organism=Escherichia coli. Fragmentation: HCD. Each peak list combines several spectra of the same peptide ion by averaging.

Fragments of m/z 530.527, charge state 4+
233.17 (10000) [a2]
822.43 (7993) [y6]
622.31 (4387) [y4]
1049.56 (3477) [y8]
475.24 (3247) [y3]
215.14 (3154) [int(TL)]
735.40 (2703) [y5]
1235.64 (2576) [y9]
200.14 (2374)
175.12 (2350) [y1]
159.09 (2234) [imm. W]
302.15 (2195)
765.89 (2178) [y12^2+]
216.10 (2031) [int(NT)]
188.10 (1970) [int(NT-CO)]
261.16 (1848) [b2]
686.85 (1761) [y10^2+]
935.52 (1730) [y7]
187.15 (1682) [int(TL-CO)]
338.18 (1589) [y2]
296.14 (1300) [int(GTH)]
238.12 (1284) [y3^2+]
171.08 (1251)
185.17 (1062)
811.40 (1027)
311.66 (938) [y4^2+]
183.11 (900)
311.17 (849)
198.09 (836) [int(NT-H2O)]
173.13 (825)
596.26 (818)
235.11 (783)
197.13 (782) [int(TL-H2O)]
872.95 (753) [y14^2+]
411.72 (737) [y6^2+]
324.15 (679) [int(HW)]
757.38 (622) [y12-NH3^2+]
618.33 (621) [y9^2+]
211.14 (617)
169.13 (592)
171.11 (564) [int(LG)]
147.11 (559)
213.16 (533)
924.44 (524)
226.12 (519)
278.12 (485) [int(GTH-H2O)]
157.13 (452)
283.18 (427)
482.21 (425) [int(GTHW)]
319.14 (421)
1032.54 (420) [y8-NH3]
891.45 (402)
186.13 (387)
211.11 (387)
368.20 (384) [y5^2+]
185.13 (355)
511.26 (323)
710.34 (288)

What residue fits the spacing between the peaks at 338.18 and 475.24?
Peak-to-peak difference 137.06; matches histidine (H), residue mass 137.06.

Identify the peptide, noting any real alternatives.
FLNTLGTHWNISLFHYR (confidence 99%)

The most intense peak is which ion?
It is a2 at m/z 233.17: the first 2 residues (FL), charge 1+, minus CO.

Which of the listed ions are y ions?
y1, y2, y3, y4, y5, y6, y7, y8, y9, y10, y12 and y14.

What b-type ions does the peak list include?
b2.